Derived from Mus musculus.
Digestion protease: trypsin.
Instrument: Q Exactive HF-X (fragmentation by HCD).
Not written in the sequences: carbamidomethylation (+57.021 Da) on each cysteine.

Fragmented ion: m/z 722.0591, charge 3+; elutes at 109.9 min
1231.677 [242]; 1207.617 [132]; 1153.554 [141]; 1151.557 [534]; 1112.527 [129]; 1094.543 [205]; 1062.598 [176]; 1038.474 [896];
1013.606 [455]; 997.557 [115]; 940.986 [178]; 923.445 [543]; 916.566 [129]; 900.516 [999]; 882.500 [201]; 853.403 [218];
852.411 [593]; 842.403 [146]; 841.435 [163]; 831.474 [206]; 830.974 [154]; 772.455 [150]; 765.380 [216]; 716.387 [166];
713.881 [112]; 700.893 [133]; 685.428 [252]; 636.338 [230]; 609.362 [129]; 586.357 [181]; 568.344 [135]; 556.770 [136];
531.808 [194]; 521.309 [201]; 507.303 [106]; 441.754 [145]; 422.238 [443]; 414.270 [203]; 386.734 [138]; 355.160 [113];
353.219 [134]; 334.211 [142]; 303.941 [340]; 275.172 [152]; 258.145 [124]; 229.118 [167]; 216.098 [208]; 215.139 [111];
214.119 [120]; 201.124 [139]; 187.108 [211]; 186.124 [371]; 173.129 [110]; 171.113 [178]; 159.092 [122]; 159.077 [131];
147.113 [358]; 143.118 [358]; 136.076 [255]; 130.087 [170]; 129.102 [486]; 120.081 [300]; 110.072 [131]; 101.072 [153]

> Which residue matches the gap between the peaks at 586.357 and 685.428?
gap=99.071; residue=valine (V); residue mass=99.068

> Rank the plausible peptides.
KTAIATVSQILDASEDVFQK - 99%

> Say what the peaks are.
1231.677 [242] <?>; 1207.617 [132] <?>; 1153.554 [141] <?>; 1151.557 [534] <y10>; 1112.527 [129] <?>; 1094.543 [205] <?>; 1062.598 [176] <?>; 1038.474 [896] <y9>;
1013.606 [455] <b10>; 997.557 [115] <?>; 940.986 [178] <?>; 923.445 [543] <y8>; 916.566 [129] <?>; 900.516 [999] <b9>; 882.500 [201] <b9-H2O>; 853.403 [218] <?>;
852.411 [593] <y7>; 842.403 [146] <?>; 841.435 [163] <?>; 831.474 [206] <?>; 830.974 [154] <?>; 772.455 [150] <b8>; 765.380 [216] <y6>; 716.387 [166] <precursor-NH3(3+)>;
713.881 [112] <?>; 700.893 [133] <?>; 685.428 [252] <b7>; 636.338 [230] <y5>; 609.362 [129] <?>; 586.357 [181] <b6>; 568.344 [135] <b6-H2O>; 556.770 [136] <?>;
531.808 [194] <?>; 521.309 [201] <y4>; 507.303 [106] <b10(2+)>; 441.754 [145] <b9-H2O(2+)>; 422.238 [443] <y3>; 414.270 [203] <b4>; 386.734 [138] <b8(2+)>; 355.160 [113] <?>;
353.219 [134] <?>; 334.211 [142] <b7-H2O(2+)>; 303.941 [340] <?>; 275.172 [152] <y2>; 258.145 [124] <y2-NH3>; 229.118 [167] <internal-LD>; 216.098 [208] <internal-SQ>; 215.139 [111] <?>;
214.119 [120] <?>; 201.124 [139] <internal-TV>; 187.108 [211] <internal-VS>; 186.124 [371] <?>; 173.129 [110] <internal-TV-CO>; 171.113 [178] <?>; 159.092 [122] <?>; 159.077 [131] <internal-AS>;
147.113 [358] <y1>; 143.118 [358] <?>; 136.076 [255] <?>; 130.087 [170] <y1-NH3>; 129.102 [486] <y1-H2O>; 120.081 [300] <imm(F)>; 110.072 [131] <?>; 101.072 [153] <imm(Q)>